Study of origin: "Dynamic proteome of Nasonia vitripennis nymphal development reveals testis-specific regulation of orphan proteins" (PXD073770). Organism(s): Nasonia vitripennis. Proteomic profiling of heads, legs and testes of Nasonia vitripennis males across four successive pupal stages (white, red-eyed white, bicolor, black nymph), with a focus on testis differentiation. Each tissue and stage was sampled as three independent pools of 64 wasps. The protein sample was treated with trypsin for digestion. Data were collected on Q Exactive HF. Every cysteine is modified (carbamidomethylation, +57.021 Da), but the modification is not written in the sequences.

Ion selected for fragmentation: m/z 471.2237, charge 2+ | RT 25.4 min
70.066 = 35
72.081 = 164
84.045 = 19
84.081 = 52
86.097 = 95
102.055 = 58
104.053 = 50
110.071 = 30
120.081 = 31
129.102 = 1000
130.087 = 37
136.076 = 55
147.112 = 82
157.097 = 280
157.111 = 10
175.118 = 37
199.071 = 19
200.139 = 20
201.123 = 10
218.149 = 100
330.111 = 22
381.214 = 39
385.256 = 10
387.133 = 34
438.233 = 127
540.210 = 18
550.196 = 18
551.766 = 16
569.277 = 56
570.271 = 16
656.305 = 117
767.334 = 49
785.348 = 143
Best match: GVESMGYAK (99%)
PTMs: none; Monoisotopic mass: 940.4324 Da; Precursor mass error: +0.5 ppm; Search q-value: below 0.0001
Peak labels:
mz,ion
72.081,imm(V)
84.045,imm(E-18)
84.081,imm(K-17)
102.055,imm(E)
104.053,imm(M)
129.102,a2
130.087,y1-17
136.076,imm(Y)
147.112,y1
157.097,b2
200.139,y2-18
201.123,y2-17
218.149,y2
381.214,y3
438.233,y4
569.277,y5
656.305,y6
767.334,y7-18
785.348,y7